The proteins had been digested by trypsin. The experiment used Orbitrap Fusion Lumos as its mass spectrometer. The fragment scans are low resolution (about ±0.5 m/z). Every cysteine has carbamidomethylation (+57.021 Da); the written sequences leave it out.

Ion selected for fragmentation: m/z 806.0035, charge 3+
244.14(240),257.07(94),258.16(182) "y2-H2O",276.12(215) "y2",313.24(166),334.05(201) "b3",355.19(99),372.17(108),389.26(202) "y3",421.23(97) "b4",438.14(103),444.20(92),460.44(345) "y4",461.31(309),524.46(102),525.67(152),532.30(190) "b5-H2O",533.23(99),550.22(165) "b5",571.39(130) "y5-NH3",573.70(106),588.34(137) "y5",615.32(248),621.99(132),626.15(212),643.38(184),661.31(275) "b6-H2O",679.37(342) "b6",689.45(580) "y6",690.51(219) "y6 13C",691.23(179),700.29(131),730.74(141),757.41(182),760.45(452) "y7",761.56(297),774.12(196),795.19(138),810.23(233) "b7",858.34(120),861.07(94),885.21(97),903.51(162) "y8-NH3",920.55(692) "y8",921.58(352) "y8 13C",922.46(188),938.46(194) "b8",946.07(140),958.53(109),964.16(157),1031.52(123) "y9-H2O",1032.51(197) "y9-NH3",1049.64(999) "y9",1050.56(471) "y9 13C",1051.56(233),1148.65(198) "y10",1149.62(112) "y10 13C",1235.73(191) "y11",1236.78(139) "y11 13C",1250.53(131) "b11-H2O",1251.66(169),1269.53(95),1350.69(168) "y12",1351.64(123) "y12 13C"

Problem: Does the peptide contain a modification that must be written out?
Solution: Yes, namely oxidation on M3.

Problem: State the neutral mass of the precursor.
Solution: With 1.00728 as the proton mass, (m/z − 1.00728) × 3 = 2414.989 Da.

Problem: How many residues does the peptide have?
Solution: The peptide has 21 residues.

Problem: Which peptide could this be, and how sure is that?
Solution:
- ADM(ox)SEEMQQDSVECATQALEK 98%

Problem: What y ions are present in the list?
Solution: y2, y3, y4, y5, y6, y7, y8, y9, y10, y11 and y12.

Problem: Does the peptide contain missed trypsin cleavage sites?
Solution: Count: 0.